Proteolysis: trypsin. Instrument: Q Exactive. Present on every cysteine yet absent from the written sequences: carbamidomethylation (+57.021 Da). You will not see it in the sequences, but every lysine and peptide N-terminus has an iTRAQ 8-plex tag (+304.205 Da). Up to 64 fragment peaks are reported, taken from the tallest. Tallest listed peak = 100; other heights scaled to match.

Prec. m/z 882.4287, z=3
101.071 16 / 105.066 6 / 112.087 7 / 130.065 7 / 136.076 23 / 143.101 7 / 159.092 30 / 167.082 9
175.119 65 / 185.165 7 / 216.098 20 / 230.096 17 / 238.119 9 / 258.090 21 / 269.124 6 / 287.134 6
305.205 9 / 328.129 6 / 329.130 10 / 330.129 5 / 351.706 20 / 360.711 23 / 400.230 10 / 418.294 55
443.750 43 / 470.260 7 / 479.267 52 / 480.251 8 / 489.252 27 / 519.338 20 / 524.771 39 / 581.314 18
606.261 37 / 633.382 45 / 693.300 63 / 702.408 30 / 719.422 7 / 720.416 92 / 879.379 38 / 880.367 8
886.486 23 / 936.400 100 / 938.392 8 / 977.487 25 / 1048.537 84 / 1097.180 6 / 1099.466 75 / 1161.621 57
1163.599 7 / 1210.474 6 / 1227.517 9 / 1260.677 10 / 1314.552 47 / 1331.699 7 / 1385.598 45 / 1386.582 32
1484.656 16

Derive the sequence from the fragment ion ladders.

Precursor m/z = 882.4287, charge = 3+, neutral mass = 2644.264 Da.

y ions, from the C-terminus, starting at water plus a proton (19.018):
y1 175.119: +156.101 = R
y? 606.261: +431.142 = an open gap
y? 693.300: +87.039 = S
y? 879.379: +186.079 = W
y? 936.400: +57.021 = G
y? 1099.466: +163.066 = Y
y? 1227.517: +128.051 = Q
y? 1314.552: +87.035 = S
y? 1385.598: +71.046 = A
y? 1484.656: +99.058 = V
How far from the last y ion to MH+? 1160.62 = an open gap

In the b series, reading runs from the N-terminus and begins at a proton (1.007):
b1 418.294: +417.287 = L/I with the terminal +304.21
b2 519.338: +101.044 = T
b3 633.382: +114.044 = N
b4 720.416: +87.034 = S
b6 977.487: +257.071 = perhaps C(+57.02) + P (order unknown)
b7 1048.537: +71.050 = A
b8 1161.621: +113.084 = L/I
b9 1260.677: +99.056 = V

These singly charged ions give only part of the sequence: LTNS<gap 257.071>ALVASQYGWS<gap 431.142>R. Leu and Ile weigh the same, so both are written L.

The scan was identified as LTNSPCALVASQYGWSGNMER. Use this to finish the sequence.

- PC(+57.02): calculated 257.083, observed 257.071
- GNME: calculated 431.147, observed 431.142
Total: 2644.268 Da calculated, 2644.264 Da from the precursor.

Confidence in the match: near certain, 99%
What each peak is: y(1) = 175.119, y(5) = 606.261, y(6) = 693.300, y(7) = 879.379, y(8) = 936.400, y(9) = 1099.466, y(10) = 1227.517, y(11) = 1314.552, y(12) = 1385.598, y(13) = 1484.656, b(1) = 418.294, b(2) = 519.338, b(3) = 633.382, b(4) = 720.416, b(6) = 977.487, b(7) = 1048.537, b(8) = 1161.621, b(9) = 1260.677, y(2)-NH3 = 287.134, y(10)-NH3 = 1210.474, b(4)-H2O = 702.408, int. TN = 216.098, int. PC-CO = 230.096, int. PC = 258.090, int. PCA = 329.130, immonium Q = 101.071, immonium R-NH3 = 112.087, immonium Y = 136.076, immonium W = 159.092